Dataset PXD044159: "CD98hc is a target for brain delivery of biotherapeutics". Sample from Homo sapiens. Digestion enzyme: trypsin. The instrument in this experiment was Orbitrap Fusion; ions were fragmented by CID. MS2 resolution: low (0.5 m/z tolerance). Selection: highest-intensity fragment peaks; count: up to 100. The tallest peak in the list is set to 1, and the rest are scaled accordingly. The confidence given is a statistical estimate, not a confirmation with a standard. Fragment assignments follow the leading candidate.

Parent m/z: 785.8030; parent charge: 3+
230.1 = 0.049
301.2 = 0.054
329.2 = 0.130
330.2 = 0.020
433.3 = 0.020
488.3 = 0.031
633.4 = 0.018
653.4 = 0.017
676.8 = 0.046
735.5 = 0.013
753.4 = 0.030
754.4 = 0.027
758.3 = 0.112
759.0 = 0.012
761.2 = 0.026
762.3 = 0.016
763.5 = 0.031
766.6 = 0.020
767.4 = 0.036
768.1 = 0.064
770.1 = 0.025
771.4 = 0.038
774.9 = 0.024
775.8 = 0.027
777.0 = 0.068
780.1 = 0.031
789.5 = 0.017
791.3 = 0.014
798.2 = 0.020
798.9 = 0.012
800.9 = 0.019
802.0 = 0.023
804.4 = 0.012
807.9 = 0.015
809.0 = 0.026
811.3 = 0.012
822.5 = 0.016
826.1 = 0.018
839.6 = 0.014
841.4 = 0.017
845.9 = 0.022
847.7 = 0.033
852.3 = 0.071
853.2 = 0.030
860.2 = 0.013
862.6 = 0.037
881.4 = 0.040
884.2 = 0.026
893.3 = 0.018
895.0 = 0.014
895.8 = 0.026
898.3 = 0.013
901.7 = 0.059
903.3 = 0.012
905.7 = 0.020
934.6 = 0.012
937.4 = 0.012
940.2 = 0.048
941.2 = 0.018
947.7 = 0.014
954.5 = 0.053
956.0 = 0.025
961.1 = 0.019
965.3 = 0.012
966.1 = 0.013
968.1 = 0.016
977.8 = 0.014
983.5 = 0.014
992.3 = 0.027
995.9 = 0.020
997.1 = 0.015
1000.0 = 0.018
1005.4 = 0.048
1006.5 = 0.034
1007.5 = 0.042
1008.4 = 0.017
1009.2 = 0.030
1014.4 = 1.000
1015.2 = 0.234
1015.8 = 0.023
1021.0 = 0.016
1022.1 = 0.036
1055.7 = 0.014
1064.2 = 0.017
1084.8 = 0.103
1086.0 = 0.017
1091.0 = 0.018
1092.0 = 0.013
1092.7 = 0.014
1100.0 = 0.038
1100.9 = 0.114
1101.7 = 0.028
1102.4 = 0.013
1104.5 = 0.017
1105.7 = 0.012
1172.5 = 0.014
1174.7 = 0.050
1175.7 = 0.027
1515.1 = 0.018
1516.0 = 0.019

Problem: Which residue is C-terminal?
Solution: Lysine (K).

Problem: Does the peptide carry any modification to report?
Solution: Yep: a TMT 6/10/11-plex tag on the N-terminus and a TMT 6/10/11-plex tag on K18.

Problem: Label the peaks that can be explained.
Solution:
433.3 y_2 +GK(tmt)
488.3 y_7++
758.3 y_12++
852.3 y_14++ +ST
901.7 y_15++ +V
1014.4 y_17++ +PQ
329.2 b_1 +(tmt)-V
905.7 b_15++
771.4 y_5-H2O
774.9 b_13-H2O++
301.2 a_1

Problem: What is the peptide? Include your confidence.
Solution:
1. (tmt)-VPQVSTPTLVEVSRSLGK(tmt) [firm, 99%]

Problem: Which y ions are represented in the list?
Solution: y2, y7, y12, y14, y15 and y17.

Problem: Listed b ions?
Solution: b1 and b15.